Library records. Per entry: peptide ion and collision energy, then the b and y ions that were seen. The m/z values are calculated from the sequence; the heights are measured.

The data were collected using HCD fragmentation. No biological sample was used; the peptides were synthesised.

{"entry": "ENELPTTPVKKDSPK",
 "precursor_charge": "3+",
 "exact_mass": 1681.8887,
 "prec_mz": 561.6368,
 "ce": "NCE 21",
 "mz": [244.093, 373.135, 486.219, 500.295, 550.819, 599.346, 655.888, 720.409],
 "abundance": [3, 3, 2, 1, 3, 100, 10, 8],
 "annotation": ["b2+", "b3+", "b4+", "y9++", "y10++", "y11++", "y12++", "y13++"]}

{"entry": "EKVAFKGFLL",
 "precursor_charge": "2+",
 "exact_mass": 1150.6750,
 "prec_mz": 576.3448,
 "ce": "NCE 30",
 "mz": [132.102, 245.186, 258.145, 357.213, 428.250, 449.276, 510.797, 511.823, 575.319, 577.371, 703.414, 724.439, 760.435, 795.476, 894.545, 907.504, 1020.588],
 "abundance": [28, 31, 23, 59, 12, 2, 11, 23, 6, 31, 5, 41, 3, 91, 100, 9, 11],
 "annotation": ["y1+", "y2+", "b2+", "b3+", "b4+", "y4+", "b9++", "y9++", "b5+", "y5+", "b6+", "y6+", "b7+", "y7+", "y8+", "b8+", "b9+"]}

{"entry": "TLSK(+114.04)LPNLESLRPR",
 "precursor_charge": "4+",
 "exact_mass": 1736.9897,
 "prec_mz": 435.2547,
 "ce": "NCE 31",
 "mz": [175.119, 215.139, 272.172, 314.698, 361.209, 379.219, 435.761, 489.616, 492.783, 508.627, 541.309, 544.309, 597.851, 628.389, 657.393, 718.920, 757.432, 762.436],
 "abundance": [2, 9, 3, 3, 8, 4, 12, 3, 17, 5, 100, 1, 40, 2, 2, 1, 1, 1],
 "annotation": ["y1+", "b2+", "y2+", "y5++", "y9+++", "y6++", "y7++", "b12+++", "y8++", "y12+++", "y9++", "b4+", "y10++", "y5+", "b5+", "y11++", "y6+", "y12++"]}

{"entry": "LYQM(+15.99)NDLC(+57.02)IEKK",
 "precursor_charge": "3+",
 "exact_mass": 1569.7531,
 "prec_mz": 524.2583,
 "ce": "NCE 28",
 "mz": [147.113, 259.171, 275.208, 277.155, 339.186, 395.728, 404.250, 405.213, 453.242, 510.263, 517.334, 583.781, 647.810, 666.292, 677.365, 712.831, 729.342, 781.319, 790.449, 894.403, 905.476, 1019.519, 1054.433, 1166.554],
 "abundance": [12, 1, 26, 29, 7, 16, 12, 6, 3, 9, 17, 35, 97, 3, 36, 6, 100, 16, 12, 3, 3, 7, 1, 4],
 "annotation": ["y1+", "y4++", "y2+", "b2+", "y5++", "y6++", "y3+", "b3+", "y7++", "y8++", "y4+", "y9++", "y10++", "b5+", "y5+", "b11++", "y11++", "b6+", "y6+", "b7+", "y7+", "y8+", "b8+", "y9+"]}